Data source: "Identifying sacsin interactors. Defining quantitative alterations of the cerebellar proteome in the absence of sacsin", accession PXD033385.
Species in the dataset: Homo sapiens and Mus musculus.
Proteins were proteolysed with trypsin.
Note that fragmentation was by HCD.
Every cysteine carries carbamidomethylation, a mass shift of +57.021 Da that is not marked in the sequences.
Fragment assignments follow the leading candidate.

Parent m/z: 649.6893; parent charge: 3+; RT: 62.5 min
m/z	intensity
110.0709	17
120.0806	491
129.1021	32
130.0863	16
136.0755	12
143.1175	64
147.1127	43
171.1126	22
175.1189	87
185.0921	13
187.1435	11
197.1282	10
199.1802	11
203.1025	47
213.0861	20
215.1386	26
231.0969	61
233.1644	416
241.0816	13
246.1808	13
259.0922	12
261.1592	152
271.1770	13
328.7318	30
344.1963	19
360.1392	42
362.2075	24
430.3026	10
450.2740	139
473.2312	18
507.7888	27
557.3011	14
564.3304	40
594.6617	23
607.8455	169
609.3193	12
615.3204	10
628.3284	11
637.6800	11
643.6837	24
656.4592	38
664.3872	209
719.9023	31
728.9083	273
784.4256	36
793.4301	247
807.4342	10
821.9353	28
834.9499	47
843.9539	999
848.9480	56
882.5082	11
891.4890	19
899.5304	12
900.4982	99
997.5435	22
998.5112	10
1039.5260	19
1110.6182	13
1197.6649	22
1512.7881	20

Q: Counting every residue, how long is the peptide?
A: Number of residues: 16.

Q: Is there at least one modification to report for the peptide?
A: Modifications to report: none.

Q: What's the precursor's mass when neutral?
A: Subtract 1.00728 from the m/z and multiply the result by 3: 1946.046 Da.

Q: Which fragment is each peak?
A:
120.0806	immonium F
175.1189	y1
187.1435	internal LT-CO
197.1282	internal LT-H2O
203.1025	internal TE-CO
213.0861	internal TE-H2O
215.1386	internal LT
231.0969	internal TE
233.1644	a2
241.0816	internal EE-H2O
259.0922	internal EE
261.1592	b2
271.1770	y2-NH3
328.7318	y5 2+
344.1963	b3-H2O
360.1392	internal TEE
362.2075	b3
450.2740	y7 2+
507.7888	y8 2+
564.3304	y9 2+
607.8455	y10 2+
643.6837	p-H2O 3+
656.4592	y5
664.3872	y11 2+
719.9023	y12-H2O 2+
728.9083	y12 2+
784.4256	y13-H2O 2+
793.4301	y13 2+
834.9499	y14-H2O 2+
843.9539	y14 2+
882.5082	y7-NH3
891.4890	y15-H2O 2+
900.4982	y15 2+
997.5435	y8-NH3
1110.6182	y9-NH3
1197.6649	y10-NH3

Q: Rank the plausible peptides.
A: FLTEELSLDQDRIVIR
P(correct): 99%
Next best: none in contention

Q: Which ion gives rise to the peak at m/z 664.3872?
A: Ion y11 2+ is the peak at m/z 664.3872: the last 11 residues (LSLDQDRIVIR), charge 2+.

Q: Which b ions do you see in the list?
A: b2 and b3.

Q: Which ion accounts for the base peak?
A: At m/z 843.9539: y14 2+, corresponding to the last 14 residues (TEELSLDQDRIVIR), charge 2+.